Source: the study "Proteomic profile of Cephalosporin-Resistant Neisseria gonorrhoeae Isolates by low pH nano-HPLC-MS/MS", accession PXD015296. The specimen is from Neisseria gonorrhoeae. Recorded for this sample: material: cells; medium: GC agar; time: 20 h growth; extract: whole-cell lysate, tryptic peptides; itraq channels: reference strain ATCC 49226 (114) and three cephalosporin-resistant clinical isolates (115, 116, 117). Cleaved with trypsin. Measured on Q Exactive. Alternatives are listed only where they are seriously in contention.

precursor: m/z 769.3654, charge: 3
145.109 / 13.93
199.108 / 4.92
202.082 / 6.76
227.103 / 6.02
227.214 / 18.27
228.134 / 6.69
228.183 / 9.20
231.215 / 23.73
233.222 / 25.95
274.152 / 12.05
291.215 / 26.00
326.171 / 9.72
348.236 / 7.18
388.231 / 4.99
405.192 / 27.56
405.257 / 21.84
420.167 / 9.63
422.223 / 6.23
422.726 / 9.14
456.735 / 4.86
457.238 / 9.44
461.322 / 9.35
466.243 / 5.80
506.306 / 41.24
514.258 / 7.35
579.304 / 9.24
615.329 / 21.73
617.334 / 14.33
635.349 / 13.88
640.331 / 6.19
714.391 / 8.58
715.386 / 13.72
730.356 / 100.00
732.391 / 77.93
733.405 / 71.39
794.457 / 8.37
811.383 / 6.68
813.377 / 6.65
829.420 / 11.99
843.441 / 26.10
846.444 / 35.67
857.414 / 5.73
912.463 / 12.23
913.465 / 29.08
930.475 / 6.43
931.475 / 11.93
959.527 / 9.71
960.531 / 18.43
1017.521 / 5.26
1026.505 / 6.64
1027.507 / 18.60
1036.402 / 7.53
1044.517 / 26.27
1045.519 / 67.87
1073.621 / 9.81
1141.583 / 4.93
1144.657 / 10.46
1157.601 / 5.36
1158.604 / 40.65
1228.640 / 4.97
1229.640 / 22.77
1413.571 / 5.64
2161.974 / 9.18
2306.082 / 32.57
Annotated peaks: nothing assigned
Candidates: unidentified